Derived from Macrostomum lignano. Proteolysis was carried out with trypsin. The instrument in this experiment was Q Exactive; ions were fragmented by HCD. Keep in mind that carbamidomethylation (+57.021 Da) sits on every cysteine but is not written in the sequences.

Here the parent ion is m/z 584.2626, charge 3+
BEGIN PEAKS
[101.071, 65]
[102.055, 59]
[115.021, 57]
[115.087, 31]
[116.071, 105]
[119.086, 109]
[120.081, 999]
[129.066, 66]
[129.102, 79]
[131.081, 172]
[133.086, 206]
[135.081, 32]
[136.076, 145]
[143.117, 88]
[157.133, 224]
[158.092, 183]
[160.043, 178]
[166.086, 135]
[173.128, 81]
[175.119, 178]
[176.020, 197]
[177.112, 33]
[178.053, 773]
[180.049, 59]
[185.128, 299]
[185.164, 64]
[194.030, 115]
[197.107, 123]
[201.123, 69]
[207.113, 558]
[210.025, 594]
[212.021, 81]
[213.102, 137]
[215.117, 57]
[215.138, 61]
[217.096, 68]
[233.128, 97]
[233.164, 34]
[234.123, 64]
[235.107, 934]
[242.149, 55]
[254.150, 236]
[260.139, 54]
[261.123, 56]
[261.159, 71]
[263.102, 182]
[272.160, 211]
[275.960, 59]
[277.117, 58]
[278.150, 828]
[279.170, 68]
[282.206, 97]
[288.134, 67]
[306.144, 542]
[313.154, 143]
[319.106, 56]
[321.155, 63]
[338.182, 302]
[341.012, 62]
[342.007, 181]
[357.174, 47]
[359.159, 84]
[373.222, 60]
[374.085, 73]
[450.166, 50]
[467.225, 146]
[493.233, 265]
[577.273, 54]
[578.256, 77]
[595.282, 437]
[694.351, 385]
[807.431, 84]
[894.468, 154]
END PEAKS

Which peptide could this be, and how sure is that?
DFECSAFSIVQEYR (0.99)

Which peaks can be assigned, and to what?
Q immonium 101.071, E immonium 102.055, F immonium 120.081, Y immonium 136.076, y1-NH3+ 158.092, y1+ 175.119, a2+ 235.107, b2+ 263.102, internal-SAF-H2O 288.134, internal-SAF 306.144, internal-CSA 319.106, y2-NH3+ 321.155, y2+ 338.182, internal-VQE 357.174, y3+ 467.225, y4-H2O+ 577.273, parent-H2O+++ 578.256, y4+ 595.282, y5+ 694.351, y6+ 807.431, y7+ 894.468